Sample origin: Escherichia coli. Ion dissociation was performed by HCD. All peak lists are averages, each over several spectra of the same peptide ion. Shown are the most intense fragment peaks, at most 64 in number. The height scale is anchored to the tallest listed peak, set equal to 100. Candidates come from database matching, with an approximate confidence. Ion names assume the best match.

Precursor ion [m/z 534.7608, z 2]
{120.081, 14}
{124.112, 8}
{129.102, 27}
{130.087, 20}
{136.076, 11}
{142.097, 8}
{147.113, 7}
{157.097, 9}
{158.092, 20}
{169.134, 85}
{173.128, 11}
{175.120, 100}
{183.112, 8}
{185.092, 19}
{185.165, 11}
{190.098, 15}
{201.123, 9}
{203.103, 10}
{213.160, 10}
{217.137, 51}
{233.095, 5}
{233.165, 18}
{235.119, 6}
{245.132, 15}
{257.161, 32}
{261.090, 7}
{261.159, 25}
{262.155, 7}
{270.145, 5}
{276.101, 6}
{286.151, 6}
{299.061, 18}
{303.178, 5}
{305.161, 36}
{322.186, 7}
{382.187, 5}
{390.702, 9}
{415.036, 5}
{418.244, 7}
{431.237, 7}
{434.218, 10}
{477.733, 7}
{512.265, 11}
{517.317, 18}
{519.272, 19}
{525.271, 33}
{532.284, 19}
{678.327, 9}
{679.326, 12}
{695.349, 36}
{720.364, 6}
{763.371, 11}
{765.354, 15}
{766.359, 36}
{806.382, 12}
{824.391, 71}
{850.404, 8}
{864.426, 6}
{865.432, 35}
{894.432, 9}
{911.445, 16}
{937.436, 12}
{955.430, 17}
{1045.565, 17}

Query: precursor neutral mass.
A neutral mass of 1067.507 Da follows from (m/z − 1.00728) × 2.

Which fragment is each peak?
- 175.120: y1 +R
- 303.178: y2 +Q
- 431.237: y3 +Q
- 532.284: y4 +T
- 695.349: y5 +Y
- 824.391: y6 +E
- 955.430: y7 +M
- 245.132: b2 +LM
- 158.092: y1-NH3
- 286.151: y2-NH3
- 678.327: y5-NH3
- 806.382: y6-H2O
- 217.137: a2
- 136.076: immonium Y

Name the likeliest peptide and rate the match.
- LMEYTQQR - confident, 99%

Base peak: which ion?
The ion y1 accounts for m/z 175.120: the last residue (R), charge 1+.

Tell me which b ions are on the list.
b2.

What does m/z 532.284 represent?
The ion observed at m/z 532.284 is y4. It represents the last 4 residues (TQQR), charge 1+.